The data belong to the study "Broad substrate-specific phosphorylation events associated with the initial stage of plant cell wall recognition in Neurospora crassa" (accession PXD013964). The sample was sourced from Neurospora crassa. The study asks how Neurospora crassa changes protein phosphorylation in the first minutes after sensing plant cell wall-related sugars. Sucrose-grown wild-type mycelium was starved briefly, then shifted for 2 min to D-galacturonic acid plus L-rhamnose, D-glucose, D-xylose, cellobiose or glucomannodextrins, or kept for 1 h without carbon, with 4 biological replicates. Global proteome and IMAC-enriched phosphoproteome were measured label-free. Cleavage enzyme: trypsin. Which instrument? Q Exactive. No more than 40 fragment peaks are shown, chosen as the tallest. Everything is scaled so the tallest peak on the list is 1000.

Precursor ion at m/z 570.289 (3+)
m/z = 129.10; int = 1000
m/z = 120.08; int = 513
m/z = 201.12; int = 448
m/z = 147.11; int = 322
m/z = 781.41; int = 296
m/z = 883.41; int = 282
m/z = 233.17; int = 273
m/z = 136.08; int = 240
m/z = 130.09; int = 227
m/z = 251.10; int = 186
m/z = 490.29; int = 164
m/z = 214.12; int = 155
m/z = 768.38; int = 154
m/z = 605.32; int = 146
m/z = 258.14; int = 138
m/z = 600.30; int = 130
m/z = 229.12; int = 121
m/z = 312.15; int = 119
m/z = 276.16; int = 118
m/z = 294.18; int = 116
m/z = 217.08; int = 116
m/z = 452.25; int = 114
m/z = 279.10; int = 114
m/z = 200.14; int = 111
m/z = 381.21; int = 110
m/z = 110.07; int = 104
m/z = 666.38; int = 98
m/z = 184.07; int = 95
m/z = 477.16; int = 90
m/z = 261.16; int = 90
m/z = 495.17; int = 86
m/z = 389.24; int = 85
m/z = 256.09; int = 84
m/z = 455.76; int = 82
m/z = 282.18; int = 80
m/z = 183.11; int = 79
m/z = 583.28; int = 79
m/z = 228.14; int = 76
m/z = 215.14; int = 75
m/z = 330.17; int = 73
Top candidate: VNIDTGLIDYDTLEK [good]
Calculated monoisotopic mass: 1707.8567 Da
Cleavages seen: 9 of 14
From protein: Serine hydroxymethyltransferase, cytosolic (for, P34898)
Residues whose order the peaks leave open: V1-N2, I3-G6
Peak labels: 129.10: y1-H2O, 147.11: y1, 883.41: y7, 136.08: Y immonium, 130.09: y1-NH3, 490.29: y4, 214.12: b2, 768.38: y6, 605.32: y5, 258.14: y2-H2O, 600.30: b6, 312.15: internal-IDT-H2O, 276.16: y2, 495.17: internal-DYDT, 389.24: y3, 583.28: b6-NH3, 330.17: internal-IDT